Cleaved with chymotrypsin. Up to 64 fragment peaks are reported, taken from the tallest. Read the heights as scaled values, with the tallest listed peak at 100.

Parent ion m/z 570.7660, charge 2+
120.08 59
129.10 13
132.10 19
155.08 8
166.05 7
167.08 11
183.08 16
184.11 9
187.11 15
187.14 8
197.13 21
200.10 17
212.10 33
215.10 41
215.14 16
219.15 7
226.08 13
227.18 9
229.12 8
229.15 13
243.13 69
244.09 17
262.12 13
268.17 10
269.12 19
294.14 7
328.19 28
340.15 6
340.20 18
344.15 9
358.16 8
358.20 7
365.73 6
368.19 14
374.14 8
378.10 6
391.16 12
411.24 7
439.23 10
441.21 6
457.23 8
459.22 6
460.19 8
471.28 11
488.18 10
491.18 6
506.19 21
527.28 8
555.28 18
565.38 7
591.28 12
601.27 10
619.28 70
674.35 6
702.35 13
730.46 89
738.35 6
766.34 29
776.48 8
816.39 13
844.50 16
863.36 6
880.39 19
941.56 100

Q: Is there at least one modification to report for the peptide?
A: The answer is yes: oxidation on M2.

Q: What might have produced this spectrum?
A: KM[+15.9949]DDIFNEL (near certain, 99%)

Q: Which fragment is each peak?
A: 132.10 -> y1; 391.16 -> b3; 506.19 -> b4; 619.28 -> b5; 766.34 -> b6; 880.39 -> b7; 243.13 -> y2-H2O; 358.16 -> y3-NH3; 374.14 -> b3-NH3; 488.18 -> b4-H2O; 555.28 -> b5-CH4SO; 601.27 -> b5-H2O; 702.35 -> b6-CH4SO; 816.39 -> b7-CH4SO; 863.36 -> b7-NH3; 591.28 -> a5; 738.35 -> a6; 344.15 -> internal DDI; 378.10 -> internal M[+15.9949]DD; 491.18 -> internal M[+15.9949]DDI; 120.08 -> Imm-F

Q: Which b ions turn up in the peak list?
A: b3, b4, b5, b6 and b7.

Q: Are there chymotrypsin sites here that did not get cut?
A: Yes: after F6 (1 in all).

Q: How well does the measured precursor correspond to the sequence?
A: Compared with the calculated m/z (570.7657), the error amounts to +0.5 ppm.

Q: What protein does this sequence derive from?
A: Putative UDP-glucuronosyltransferase ugt-46 (ugt-46, Q10941), residues 123 to 131.